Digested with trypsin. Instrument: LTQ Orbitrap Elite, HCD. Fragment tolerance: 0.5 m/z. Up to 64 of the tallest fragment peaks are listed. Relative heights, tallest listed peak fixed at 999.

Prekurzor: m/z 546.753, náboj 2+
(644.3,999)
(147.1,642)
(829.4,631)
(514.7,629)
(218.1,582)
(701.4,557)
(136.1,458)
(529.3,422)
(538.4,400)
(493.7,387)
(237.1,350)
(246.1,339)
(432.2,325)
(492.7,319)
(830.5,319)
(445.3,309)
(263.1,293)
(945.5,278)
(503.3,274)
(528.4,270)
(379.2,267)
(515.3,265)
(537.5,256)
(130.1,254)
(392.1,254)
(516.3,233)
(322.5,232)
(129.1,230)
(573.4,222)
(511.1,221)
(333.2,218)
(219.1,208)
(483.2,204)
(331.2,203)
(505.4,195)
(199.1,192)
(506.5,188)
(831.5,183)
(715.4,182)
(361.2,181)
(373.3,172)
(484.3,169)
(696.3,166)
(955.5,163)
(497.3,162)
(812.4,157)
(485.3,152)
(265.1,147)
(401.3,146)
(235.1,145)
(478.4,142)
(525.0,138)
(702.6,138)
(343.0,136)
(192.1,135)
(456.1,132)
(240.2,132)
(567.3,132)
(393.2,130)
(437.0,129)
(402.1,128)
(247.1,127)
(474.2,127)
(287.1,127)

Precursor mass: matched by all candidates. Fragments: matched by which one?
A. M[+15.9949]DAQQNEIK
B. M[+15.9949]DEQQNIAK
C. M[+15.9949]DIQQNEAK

M[+15.9949]DEQQNIAK, labeled B.

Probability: 0.99
Annotated peaks: y(1)+ 147.1, y(2)+ 218.1, y(6)+ 701.4, y(7)+ 830.5, y(4)+ 445.3, b(2)+ 263.1, y(8)+ 945.5, b(4)-NH3+ 503.3, y(1)-NH3+ 130.1, b(3)+ 392.1, y(1)-H2O+ 129.1, y(5)+ 573.4, y(3)+ 331.2, y(7)+ 13C 831.5, a(2)+ 235.1, y(6)+ 13C 702.6